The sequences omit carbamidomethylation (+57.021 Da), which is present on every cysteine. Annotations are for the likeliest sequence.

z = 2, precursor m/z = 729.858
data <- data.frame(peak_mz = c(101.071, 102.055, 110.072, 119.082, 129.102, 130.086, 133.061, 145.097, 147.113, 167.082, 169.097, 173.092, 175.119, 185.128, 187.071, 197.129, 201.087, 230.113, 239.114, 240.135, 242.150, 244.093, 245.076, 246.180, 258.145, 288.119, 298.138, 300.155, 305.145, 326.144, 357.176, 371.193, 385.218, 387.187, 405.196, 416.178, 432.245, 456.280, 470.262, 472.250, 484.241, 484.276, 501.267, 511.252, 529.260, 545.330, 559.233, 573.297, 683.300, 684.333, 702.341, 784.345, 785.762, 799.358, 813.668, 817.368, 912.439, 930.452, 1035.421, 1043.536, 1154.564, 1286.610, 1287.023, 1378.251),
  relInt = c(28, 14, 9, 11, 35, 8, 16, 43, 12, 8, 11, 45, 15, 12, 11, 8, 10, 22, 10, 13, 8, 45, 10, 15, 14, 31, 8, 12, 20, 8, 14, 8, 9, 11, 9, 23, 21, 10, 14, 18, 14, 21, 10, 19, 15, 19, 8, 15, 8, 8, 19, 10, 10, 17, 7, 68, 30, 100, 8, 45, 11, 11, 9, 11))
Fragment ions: 101.071 (immonium Q), 102.055 (immonium E), 110.072 (immonium H), 129.102 (y1-H2O), 130.086 (y1-NH3), 145.097 (a2), 147.113 (y1), 173.092 (b2), 187.071 (AD internal), 239.114 (HT internal), 242.150 (QL internal), 244.093 (DQ internal), 245.076 (DE internal), 288.119 (b3), 326.144 (TSH internal), 357.176 (DQL internal), 385.218 (y3), 416.178 (b4), 470.262 (DQLL internal), 472.250 (y4), 501.267 (a5), 511.252 (b5-H2O), 529.260 (b5), 573.297 (y5), 684.333 (y6-H2O), 702.341 (y6), 799.358 (y7-H2O), 817.368 (y7), 912.439 (y8-H2O), 930.452 (y8), 1043.536 (y9), 1154.564 (y10-NH3), 1286.610 (y11)
Putative IDs:
  TADQLLDETSHTK (near certain)
Formula: C60H99N17O25; Calculated monoisotopic mass: 1457.6998 Da; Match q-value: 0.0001; Source protein: Envoplakin-like (LOC115575925, A0A671U1Y1); Location: 1989-2001; Residues the ladder does not order: T1-A2, H11-T12

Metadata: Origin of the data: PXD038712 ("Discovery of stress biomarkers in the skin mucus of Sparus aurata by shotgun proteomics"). Source species: Sparus aurata. Sample details: material: skin mucus; treatment: hypoxia. Proteins were proteolysed with trypsin. Run on Q Exactive.